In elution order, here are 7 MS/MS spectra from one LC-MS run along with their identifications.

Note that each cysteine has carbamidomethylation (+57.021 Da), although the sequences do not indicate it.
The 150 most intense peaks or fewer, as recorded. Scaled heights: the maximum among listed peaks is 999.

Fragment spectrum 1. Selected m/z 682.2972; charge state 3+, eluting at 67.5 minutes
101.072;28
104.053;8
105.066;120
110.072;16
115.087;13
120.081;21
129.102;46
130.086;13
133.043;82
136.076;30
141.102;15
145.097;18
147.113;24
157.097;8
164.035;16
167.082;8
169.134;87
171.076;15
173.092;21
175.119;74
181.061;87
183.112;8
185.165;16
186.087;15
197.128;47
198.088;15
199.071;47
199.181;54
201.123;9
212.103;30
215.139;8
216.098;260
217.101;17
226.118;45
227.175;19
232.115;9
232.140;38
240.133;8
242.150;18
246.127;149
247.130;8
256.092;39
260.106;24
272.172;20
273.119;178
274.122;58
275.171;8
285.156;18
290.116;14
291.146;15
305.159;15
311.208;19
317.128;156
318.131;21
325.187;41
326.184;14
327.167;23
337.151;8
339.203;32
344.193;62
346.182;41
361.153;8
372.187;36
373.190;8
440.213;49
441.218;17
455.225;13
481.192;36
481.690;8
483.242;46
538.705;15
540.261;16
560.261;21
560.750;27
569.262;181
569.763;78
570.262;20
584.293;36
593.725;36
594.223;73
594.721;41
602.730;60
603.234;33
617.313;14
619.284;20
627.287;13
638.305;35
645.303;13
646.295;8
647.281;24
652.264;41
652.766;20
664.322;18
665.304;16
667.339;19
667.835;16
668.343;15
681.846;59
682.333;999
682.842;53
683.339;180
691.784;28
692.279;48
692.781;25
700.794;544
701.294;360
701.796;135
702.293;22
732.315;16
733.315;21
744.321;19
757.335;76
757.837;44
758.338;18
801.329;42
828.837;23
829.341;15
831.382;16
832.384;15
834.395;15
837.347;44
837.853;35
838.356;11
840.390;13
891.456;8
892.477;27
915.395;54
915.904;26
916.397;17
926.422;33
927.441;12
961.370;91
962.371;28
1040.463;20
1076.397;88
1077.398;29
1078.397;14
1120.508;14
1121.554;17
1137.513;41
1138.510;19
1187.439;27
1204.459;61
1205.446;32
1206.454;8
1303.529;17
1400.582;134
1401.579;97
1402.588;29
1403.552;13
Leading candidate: SQGVCIPVQDCGCTHNGR, 99%
Modified residues: only the fixed ones
Peak identities: 175.119 is y1 | 232.140 is y2 | 346.182 is y3 | 483.242 is y4 | 584.293 is y5 | 744.321 is y6 | 961.370 is y8 | 481.192 is y8^2 | 1076.397 is y9 | 538.705 is y9^2 | 1204.459 is y10 | 602.730 is y10^2 | 1303.529 is y11 | 652.264 is y11^2 | 1400.582 is y12 | 700.794 is y12^2 | 757.335 is y13^2 | 837.347 is y14^2 | 915.395 is y16^2 | 216.098 is b2 | 273.119 is b3 | 372.187 is b4 | 645.303 is b6 | 1187.439 is y10-NH3 | 593.725 is y10-H2O^2 | 594.223 is y10-NH3^2 | 691.784 is y12-H2O^2 | 692.279 is y12-NH3^2 | 828.837 is y14-NH3^2 | 198.088 is b2-H2O | 199.071 is b2-NH3 | 256.092 is b3-NH3 | 627.287 is b6-H2O | 344.193 is a4 | 129.102 is int. GV-CO | 157.097 is int. GV | 169.134 is int. PV-CO | 186.087 is int. QG | 197.128 is int. PV | 246.127 is int. CI-CO | 260.106 is int. VC | 274.122 is int. CI | 285.156 is int. QGV | 317.128 is int. GVC | 325.187 is int. PVQ | 373.190 is int. VCI | 440.213 is int. PVQD | 101.072 is imm. Q | 110.072 is imm. H | 133.043 is imm. C(cam) | 217.101 is b2 M+1 | 247.130 is int. CI-CO M+1 | 318.131 is int. GVC M+1 | 441.218 is int. PVQD M+1 | 481.690 is y8^2 M+1 | 594.721 is y10-NH3^2 M+1 | 603.234 is y10^2 M+1 | 652.766 is y11^2 M+1 | 692.781 is y12-NH3^2 M+1 | 701.294 is y12^2 M+1 | 701.796 is y12^2 M+2 | 702.293 is y12^2 M+3 | 757.837 is y13^2 M+1 | 758.338 is y13^2 M+2 | 829.341 is y14-NH3^2 M+1 | 837.853 is y14^2 M+1 | 838.356 is y14^2 M+2 | 915.904 is y16^2 M+1 | 962.371 is y8 M+1 | 1077.398 is y9 M+1 | 1078.397 is y9 M+2 | 1401.579 is y12 M+1 | 1402.588 is y12 M+2

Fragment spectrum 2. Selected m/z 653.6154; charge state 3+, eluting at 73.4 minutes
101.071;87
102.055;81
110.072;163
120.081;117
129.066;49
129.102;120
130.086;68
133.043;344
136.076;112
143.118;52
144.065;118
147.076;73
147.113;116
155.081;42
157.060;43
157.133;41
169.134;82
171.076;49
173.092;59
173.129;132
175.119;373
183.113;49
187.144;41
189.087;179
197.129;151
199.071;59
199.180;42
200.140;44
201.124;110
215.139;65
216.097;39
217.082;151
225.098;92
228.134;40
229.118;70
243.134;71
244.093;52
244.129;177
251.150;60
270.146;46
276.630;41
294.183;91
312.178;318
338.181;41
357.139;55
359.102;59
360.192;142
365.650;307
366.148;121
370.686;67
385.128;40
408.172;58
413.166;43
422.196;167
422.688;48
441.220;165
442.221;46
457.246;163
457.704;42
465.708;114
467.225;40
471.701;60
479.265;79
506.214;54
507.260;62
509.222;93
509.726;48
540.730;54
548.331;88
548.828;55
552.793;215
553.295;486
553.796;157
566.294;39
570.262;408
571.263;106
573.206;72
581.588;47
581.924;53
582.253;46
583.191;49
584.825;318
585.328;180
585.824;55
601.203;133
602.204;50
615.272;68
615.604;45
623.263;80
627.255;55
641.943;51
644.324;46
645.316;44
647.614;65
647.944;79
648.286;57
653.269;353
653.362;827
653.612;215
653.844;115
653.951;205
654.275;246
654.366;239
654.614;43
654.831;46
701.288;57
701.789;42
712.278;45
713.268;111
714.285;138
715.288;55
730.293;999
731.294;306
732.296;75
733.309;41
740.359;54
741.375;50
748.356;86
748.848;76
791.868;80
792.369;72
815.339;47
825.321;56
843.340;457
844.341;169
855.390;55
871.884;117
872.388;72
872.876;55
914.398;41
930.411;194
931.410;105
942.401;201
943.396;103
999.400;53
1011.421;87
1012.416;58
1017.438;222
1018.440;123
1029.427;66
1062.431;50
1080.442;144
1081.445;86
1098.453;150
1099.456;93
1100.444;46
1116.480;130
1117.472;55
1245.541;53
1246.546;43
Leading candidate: DTCSHLEVSSLCEEHR, 99%
Modified residues: only the fixed ones
Peak identities: 175.119 is y1 | 312.178 is y2 | 441.220 is y3 | 570.262 is y4 | 730.293 is y5 | 365.650 is y5^2 | 422.196 is y6^2 | 930.411 is y7 | 465.708 is y7^2 | 1017.438 is y8 | 509.222 is y8^2 | 1245.541 is y10 | 748.356 is y12^2 | 791.868 is y13^2 | 871.884 is y14^2 | 581.588 is y14^3 | 217.082 is b2 | 601.203 is b5 | 714.285 is b6 | 843.340 is b7 | 942.401 is b8 | 471.701 is b8^2 | 1029.427 is b9 | 615.272 is b11^2 | 276.630 is y4-H2O^2 | 712.278 is y5-H2O | 713.268 is y5-NH3 | 357.139 is y5-NH3^2 | 199.071 is b2-H2O | 359.102 is b3-H2O | 583.191 is b5-H2O | 825.321 is b7-H2O | 413.166 is b7-H2O^2 | 1011.421 is b9-H2O | 506.214 is b9-H2O^2 | 1098.453 is b10-H2O | 815.339 is b14-H2O^2 | 189.087 is a2 | 573.206 is a5 | 914.398 is a8 | 647.614 is p-H2O^3 | 653.612 is p^3 | 173.129 is int. SL-CO | 183.113 is int. SL-H2O | 201.124 is int. SL | 215.139 is int. LE-CO | 225.098 is int. SH | 229.118 is int. EV | 243.134 is int. LE | 251.150 is int. HL | 338.181 is int. SHL | 385.128 is int. CSH | 467.225 is int. SHLE | 102.055 is imm. E | 110.072 is imm. H | 133.043 is imm. C(cam) | 366.148 is y5^2 M+1 | 442.221 is y3 M+1 | 509.726 is y8^2 M+1 | 571.263 is y4 M+1 | 581.924 is y14^3 M+1 | 582.253 is y14^3 M+2 | 602.204 is b5 M+1 | 647.944 is p-H2O^3 M+1 | 653.951 is p^3 M+1 | 715.288 is b6 M+1 | 731.294 is y5 M+1 | 732.296 is y5 M+2 | 792.369 is y13^2 M+1 | 844.341 is b7 M+1 | 872.388 is y14^2 M+1 | 931.410 is y7 M+1 | 943.396 is b8 M+1 | 1012.416 is b9-H2O M+1 | 1018.440 is y8 M+1 | 1099.456 is b10-H2O M+1 | 1246.546 is y10 M+1

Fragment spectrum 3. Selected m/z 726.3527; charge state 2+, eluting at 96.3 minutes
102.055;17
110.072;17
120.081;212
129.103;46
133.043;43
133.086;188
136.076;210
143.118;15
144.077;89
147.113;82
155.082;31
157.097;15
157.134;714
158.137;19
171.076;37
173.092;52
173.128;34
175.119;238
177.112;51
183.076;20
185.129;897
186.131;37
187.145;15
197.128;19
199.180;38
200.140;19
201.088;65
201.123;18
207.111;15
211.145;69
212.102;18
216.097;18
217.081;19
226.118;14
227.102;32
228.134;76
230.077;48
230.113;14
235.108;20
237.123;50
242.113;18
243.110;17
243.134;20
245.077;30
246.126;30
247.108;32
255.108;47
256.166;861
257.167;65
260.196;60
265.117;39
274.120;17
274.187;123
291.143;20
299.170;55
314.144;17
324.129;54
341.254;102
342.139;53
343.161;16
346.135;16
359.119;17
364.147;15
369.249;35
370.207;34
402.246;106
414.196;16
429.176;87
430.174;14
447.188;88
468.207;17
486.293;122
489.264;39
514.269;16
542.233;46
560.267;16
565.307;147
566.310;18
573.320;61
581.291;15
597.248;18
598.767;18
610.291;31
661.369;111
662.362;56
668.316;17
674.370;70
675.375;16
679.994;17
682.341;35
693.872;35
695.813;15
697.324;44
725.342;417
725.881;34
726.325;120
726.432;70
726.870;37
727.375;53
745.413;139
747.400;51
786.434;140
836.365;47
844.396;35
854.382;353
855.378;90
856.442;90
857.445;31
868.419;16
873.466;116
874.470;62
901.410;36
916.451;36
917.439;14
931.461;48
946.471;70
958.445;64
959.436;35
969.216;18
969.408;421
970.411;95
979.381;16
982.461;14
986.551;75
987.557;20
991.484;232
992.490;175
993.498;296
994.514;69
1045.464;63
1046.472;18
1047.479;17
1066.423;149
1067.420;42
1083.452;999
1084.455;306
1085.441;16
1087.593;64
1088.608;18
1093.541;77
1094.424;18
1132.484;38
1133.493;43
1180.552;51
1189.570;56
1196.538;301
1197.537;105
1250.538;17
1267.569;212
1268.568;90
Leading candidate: ALAINDECYQVR, 99%
Modified residues: only the fixed ones
Peak identities: 175.119 is y1 | 274.187 is y2 | 402.246 is y3 | 565.307 is y4 | 854.382 is y6 | 969.408 is y7 | 1083.452 is y8 | 542.233 is y8^2 | 1196.538 is y9 | 598.767 is y9^2 | 1267.569 is y10 | 185.129 is b2 | 256.166 is b3 | 369.249 is b4 | 836.365 is y6-H2O | 1066.423 is y8-NH3 | 1250.538 is y10-NH3 | 581.291 is b6-NH3 | 157.134 is a2 | 341.254 is a4 | 200.140 is int. IN-CO | 217.081 is int. DE-CO | 228.134 is int. IN | 230.077 is int. ND | 245.077 is int. DE | 299.170 is int. AIN | 343.161 is int. IND | 359.119 is int. NDE | 414.196 is int. AIND | 102.055 is imm. E | 133.043 is imm. C(cam) | 136.076 is imm. Y | 158.137 is a2 M+1 | 186.131 is b2 M+1 | 257.167 is b3 M+1 | 566.310 is y4 M+1 | 855.378 is y6 M+1 | 970.411 is y7 M+1 | 1067.420 is y8-NH3 M+1 | 1084.455 is y8 M+1 | 1197.537 is y9 M+1 | 1268.568 is y10 M+1
Likely co-fragmented peptide: EAYTLQATSPEIK [z=2] - 147.113 is y1 | 201.088 is b2 | 260.196 is y2 | 364.147 is b3 | 486.293 is y4 | 573.320 is y5 | 674.370 is y6 | 745.413 is y7 | 873.466 is y8 | 986.551 is y9 | 1087.593 is y10

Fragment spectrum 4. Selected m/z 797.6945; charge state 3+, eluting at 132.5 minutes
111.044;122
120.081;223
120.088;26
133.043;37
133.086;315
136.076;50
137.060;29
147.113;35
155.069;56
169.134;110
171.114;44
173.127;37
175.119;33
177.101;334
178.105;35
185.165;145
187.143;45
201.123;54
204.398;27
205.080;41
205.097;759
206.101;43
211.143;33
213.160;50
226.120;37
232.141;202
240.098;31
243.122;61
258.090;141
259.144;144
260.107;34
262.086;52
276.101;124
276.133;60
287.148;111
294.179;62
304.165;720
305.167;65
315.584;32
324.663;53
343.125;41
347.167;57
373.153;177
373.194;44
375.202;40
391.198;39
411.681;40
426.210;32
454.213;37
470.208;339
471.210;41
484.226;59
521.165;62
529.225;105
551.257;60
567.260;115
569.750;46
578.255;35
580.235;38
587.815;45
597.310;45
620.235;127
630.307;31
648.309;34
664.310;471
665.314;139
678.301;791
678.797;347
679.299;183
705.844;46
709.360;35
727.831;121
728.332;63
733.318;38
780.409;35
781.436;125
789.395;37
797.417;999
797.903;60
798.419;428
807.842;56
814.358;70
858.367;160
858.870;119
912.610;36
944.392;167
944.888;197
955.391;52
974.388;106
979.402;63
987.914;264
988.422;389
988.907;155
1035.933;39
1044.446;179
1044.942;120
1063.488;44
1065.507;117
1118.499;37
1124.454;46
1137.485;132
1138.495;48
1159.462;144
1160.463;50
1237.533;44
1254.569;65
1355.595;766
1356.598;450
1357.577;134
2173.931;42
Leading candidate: GFVLSGDTCVPVGQCGCLHDGR, 99%
Modified residues: only the fixed ones
Peak identities: 175.119 is y1 | 232.141 is y2 | 347.167 is y3 | 484.226 is y4 | 597.310 is y5 | 814.358 is y7 | 974.388 is y8 | 1159.462 is y10 | 580.235 is y10^2 | 1355.595 is y12 | 678.301 is y12^2 | 727.831 is y13^2 | 807.842 is y14^2 | 858.367 is y15^2 | 944.392 is y17^2 | 987.914 is y18^2 | 1044.446 is y19^2 | 205.097 is b2 | 304.165 is b3 | 979.402 is y18-NH3^2 | 1035.933 is y19-NH3^2 | 177.101 is a2 | 173.127 is int. LS-CO | 185.165 is int. VL-CO | 201.123 is int. LS | 213.160 is int. VL | 260.107 is int. CV | 262.086 is int. TC | 120.081 is imm. F | 133.043 is imm. C(cam) | 178.105 is a2 M+1 | 206.101 is b2 M+1 | 305.167 is b3 M+1 | 678.797 is y12^2 M+1 | 679.299 is y12^2 M+2 | 728.332 is y13^2 M+1 | 858.870 is y15^2 M+1 | 944.888 is y17^2 M+1 | 988.422 is y18^2 M+1 | 1044.942 is y19^2 M+1 | 1160.463 is y10 M+1 | 1356.598 is y12 M+1

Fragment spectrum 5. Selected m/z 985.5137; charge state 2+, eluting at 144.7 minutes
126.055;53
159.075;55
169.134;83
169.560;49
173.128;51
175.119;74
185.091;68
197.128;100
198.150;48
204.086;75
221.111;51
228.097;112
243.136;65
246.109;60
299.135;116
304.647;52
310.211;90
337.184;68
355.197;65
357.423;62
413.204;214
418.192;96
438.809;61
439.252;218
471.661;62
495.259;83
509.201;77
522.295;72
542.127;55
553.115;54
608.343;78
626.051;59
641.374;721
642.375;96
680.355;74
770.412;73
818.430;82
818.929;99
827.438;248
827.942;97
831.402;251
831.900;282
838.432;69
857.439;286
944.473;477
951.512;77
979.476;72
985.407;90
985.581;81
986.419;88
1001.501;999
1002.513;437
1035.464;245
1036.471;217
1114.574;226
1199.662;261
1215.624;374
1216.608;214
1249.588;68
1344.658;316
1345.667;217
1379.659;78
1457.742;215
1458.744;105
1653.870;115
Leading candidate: SASAPVLETLGSSEPAGGALR, 99%
Modified residues: none
Peak identities: 175.119 is y1 | 641.374 is y7 | 770.412 is y8 | 857.439 is y9 | 944.473 is y10 | 1001.501 is y11 | 1114.574 is y12 | 1215.624 is y13 | 1344.658 is y14 | 1457.742 is y15 | 1653.870 is y17 | 827.438 is y17^2 | 159.075 is b2 | 246.109 is b3 | 818.430 is y17-H2O^2 | 818.929 is y17-NH3^2 | 228.097 is b3-H2O | 299.135 is b4-H2O | 495.259 is b6-H2O | 608.343 is b7-H2O | 838.432 is b9-H2O | 951.512 is b10-H2O | 169.134 is int. PV-CO | 197.128 is int. PV | 310.211 is int. PVL | 355.197 is int. SAPV | 439.252 is int. PVLE | 642.375 is y7 M+1 | 827.942 is y17^2 M+1 | 1002.513 is y11 M+1 | 1345.667 is y14 M+1 | 1458.744 is y15 M+1

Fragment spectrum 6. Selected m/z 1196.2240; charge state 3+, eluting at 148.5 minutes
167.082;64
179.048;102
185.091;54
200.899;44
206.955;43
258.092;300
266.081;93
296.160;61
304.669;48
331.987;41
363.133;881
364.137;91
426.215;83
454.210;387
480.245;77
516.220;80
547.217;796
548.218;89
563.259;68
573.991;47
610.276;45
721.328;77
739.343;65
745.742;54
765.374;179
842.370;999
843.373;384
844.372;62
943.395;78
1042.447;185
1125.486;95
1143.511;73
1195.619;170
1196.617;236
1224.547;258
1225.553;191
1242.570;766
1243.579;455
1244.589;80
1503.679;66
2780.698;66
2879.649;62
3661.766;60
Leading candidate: HYTNPSQDVTVPCPVPSTPPTPSPSTPPTPSPSC, 90%
Modified residues: only the fixed ones
Peak identities: 179.048 is y1 | 266.081 is y2 | 363.133 is y3 | 547.217 is y5 | 842.370 is y8 | 516.220 is b4 | 943.395 is b8 | 1042.447 is b9 | 1143.511 is b10 | 1242.570 is b11 | 1125.486 is b10-H2O | 167.082 is int. PS-H2O | 185.091 is int. PS | 258.092 is int. PC | 296.160 is int. TPP | 454.210 is int. VPCP | 480.245 is int. PSTPP | 364.137 is y3 M+1 | 548.218 is y5 M+1 | 843.373 is y8 M+1 | 844.372 is y8 M+2 | 1243.579 is b11 M+1 | 1244.589 is b11 M+2

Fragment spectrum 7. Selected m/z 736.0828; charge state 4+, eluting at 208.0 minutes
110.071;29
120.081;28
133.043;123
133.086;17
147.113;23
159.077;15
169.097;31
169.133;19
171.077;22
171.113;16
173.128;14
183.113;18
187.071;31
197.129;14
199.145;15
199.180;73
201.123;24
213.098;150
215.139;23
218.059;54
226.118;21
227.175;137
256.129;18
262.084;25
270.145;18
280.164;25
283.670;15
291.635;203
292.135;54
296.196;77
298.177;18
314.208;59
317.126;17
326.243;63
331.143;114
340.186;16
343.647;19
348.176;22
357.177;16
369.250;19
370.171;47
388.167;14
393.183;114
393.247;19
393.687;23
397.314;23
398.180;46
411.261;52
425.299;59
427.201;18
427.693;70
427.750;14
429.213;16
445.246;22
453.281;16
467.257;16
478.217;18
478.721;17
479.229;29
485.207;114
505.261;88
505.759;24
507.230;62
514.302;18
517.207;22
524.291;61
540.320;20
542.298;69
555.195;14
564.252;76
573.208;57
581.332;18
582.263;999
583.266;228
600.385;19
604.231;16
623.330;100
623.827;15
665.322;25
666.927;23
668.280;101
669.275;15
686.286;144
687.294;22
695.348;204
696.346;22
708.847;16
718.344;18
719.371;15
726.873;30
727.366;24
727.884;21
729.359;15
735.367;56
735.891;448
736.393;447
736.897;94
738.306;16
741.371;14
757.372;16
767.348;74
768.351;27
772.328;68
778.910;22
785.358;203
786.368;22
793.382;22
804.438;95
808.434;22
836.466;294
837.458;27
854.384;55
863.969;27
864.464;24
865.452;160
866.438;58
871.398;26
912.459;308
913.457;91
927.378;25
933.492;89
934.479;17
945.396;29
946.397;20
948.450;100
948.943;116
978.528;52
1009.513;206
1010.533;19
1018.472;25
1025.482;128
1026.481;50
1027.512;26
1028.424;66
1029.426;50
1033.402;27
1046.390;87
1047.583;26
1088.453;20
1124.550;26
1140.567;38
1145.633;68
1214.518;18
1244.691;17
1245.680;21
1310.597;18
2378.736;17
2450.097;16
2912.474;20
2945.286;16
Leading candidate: CGPGGGSLVCTPASCGLGEVCGLLPSGQHG, 99%
Modified residues: only the fixed ones
Peak identities: 213.098 is y2 | 398.180 is y4 | 485.207 is y5 | 582.263 is y6 | 291.635 is y6^2 | 695.348 is y7 | 348.176 is y7^2 | 808.434 is y8 | 865.452 is y9 | 1025.482 is y10 | 1124.550 is y11 | 948.450 is y19^2 | 218.059 is b2 | 573.208 is b7 | 686.286 is b8 | 785.358 is b9 | 945.396 is b10 | 1214.518 is b13 | 564.252 is y6-H2O | 555.195 is b7-H2O | 668.280 is b8-H2O | 767.348 is b9-H2O | 927.378 is b10-H2O | 1028.424 is b11-H2O | 133.043 is a1 | 159.077 is int. AS | 169.097 is int. PA | 171.113 is int. GL | 173.128 is int. SL-CO | 183.113 is int. SL-H2O | 187.071 is int. GE | 199.180 is int. LL-CO | 201.123 is int. SL | 227.175 is int. LL | 256.129 is int. PAS | 262.084 is int. CT | 270.145 is int. TPA | 280.164 is int. LPS-H2O | 298.177 is int. LPS | 317.126 is int. VCG | 331.143 is int. CGL | 357.177 is int. TPAS | 370.171 is int. PSGQ | 388.167 is int. CGLG | 411.261 is int. LLPS | 507.230 is int. PSGQH | 110.071 is imm. H | 292.135 is y6^2 M+1 | 583.266 is y6 M+1 | 687.294 is b8 M+1 | 696.346 is y7 M+1 | 768.351 is b9-H2O M+1 | 786.368 is b9 M+1 | 946.397 is b10 M+1 | 1026.481 is y10 M+1 | 1029.426 is b11-H2O M+1

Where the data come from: Species of origin: Homo sapiens. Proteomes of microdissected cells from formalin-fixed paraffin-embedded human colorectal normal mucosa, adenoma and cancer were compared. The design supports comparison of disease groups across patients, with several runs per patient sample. Recorded for this sample: material: colorectal tissue, microdissected cells (FFPE); clinical group: normal mucosa. The fragments were produced by HCD.